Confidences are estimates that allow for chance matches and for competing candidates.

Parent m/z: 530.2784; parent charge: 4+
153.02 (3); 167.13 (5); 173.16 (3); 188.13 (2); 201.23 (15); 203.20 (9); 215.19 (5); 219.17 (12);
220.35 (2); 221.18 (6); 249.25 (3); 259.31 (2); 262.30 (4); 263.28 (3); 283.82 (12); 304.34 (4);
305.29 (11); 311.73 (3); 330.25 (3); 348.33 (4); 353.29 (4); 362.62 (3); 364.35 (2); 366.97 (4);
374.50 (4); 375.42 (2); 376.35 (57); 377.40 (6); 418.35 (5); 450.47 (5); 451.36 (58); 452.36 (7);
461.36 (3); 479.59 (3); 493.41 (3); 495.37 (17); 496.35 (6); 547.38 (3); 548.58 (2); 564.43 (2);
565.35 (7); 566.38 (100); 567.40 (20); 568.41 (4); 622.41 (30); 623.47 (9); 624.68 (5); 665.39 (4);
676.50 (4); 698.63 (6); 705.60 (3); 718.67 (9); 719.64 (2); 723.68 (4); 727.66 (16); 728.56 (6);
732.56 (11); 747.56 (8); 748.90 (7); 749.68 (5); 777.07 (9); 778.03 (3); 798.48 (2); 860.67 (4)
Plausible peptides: {"(itraq8)-AFVTFDDHDTVDK(itraq8)": 0.99}
PTMs: an iTRAQ 8-plex tag on the N-terminus and an iTRAQ 8-plex tag on K13
Monoisotopic mass: 2117.0891 Da
Precursor mass error: -2.2 ppm
Matched intensity: 59%
Cleavages seen: 6 of 12
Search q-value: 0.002
Observed mass: 2117.084 Da
Fragment annotation: {"451.36": "y1", "566.38": "y2", "283.82": "y2^2", "665.39": "y3", "748.90": "y10^2", "798.48": "y11^2", "376.35": "b1", "622.41": "b3", "727.66": "b10^2", "777.07": "b11^2", "718.67": "b10-18^2", "348.33": "a1", "495.37": "a2", "377.40": "b1 isotope", "452.36": "y1 isotope", "623.47": "b3 isotope"}

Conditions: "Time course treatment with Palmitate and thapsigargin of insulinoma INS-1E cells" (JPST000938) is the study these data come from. Sample origin: Rattus rattus. Sample details: material: INS-1E insulinoma cells; strain: INS-1E. The sample was digested using trypsin. MS instrument: LTQ Orbitrap Velos | fragmentation: CID. Fragment m/z values are accurate only to about 0.5.